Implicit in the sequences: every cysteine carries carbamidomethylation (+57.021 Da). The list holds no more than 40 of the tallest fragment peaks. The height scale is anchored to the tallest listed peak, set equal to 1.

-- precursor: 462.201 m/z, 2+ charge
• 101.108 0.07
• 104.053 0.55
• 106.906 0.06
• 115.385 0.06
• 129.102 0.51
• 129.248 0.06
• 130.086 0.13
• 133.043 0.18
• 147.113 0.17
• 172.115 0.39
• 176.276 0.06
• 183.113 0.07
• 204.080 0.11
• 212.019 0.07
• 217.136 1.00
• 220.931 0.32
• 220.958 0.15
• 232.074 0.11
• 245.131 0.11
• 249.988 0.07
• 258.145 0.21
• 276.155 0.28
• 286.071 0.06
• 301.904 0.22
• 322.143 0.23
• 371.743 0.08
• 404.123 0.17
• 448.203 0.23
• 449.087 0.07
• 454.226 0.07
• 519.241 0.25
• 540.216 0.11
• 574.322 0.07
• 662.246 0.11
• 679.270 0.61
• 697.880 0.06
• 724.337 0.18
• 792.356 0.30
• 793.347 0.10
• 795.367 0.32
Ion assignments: {"y1 +K": 147.113, "y2 +E": 276.155, "y4 +GD": 448.203, "y5 +A": 519.241, "y6 +C": 679.270, "y7 +L": 792.356, "b2 +ML": 245.131, "y1-H2O": 129.102, "y1-NH3": 130.086, "y2-H2O": 258.145, "y6-NH3": 662.246, "a2": 217.136, "int CA-CO": 204.080, "int CA": 232.074, "int CAGD": 404.123, "immonium K": 101.108, "immonium M": 104.053, "immonium C(cam)": 133.043}
Shortlist:
  MLCAGDEK - 0.99
Calculated monoisotopic mass: 922.3888 Da; Explained intensity: 64%; Protein: Kallikrein-6 (KLK6, Q92876); Residues: 180-187; Neutral mass: 922.387 Da

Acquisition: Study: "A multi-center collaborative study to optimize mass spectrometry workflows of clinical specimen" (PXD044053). This one is from Homo sapiens. Enzymatic digestion was performed using trypsin. How were the ions fragmented? By HCD.